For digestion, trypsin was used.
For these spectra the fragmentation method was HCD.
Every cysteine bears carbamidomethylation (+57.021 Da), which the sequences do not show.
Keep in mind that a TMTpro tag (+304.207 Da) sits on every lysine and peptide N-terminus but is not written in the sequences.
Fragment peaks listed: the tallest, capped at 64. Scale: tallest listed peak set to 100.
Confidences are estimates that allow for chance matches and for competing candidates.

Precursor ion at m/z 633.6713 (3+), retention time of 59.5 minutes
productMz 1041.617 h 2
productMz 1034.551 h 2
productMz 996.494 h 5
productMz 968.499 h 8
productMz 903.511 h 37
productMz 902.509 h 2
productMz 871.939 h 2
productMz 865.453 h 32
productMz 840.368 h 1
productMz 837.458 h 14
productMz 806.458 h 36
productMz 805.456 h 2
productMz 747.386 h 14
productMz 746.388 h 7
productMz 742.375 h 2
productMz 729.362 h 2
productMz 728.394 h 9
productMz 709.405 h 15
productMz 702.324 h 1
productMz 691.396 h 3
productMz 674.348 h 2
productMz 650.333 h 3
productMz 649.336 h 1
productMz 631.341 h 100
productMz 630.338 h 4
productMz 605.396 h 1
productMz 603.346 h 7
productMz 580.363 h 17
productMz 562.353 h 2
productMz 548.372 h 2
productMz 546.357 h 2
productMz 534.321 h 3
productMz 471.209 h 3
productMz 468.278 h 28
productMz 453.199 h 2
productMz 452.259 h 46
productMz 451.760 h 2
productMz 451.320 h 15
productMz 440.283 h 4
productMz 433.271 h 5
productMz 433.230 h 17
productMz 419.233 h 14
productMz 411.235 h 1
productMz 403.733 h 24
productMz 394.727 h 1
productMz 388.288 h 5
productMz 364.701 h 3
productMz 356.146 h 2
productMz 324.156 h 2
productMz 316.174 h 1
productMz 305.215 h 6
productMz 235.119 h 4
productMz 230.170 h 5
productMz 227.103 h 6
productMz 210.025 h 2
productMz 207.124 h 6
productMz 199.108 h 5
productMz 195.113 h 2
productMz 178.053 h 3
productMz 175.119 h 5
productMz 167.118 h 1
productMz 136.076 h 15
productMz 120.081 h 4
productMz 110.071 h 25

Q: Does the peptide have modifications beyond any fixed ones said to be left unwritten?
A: Nope.

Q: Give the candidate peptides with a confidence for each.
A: YYPHMPPEEK, 0.99

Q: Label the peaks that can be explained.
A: 451.320 = y1 +K, 580.363 = y2 +E, 709.405 = y3 +E, 806.458 = y4 +P, 403.733 = y4++, 903.511 = y5 +P, 452.259 = y5++, 1034.551 = y6 +M, 468.278 = b1 +Y, 631.341 = b2 +Y, 728.394 = b3 +P, 865.453 = b4 +H, 433.230 = b4++, 996.494 = b5 +M, 562.353 = y2-H2O, 691.396 = y3-H2O, 394.727 = y4-H2O++, 440.283 = a1, 603.346 = a2, 837.458 = a4, 968.499 = a5, 167.118 = internal PP-CO, 195.113 = internal PP, 199.108 = internal PE-CO, 207.124 = internal PH-CO, 227.103 = internal PE, 235.119 = internal PH, 324.156 = internal PPE, 356.146 = internal PEE, 453.199 = internal PPEE, 110.071 = H immonium, 136.076 = Y immonium, 305.215 = whole tag

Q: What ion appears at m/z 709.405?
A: Peak at m/z 709.405, assigned y3: the last 3 residues (EEK), charge 1+.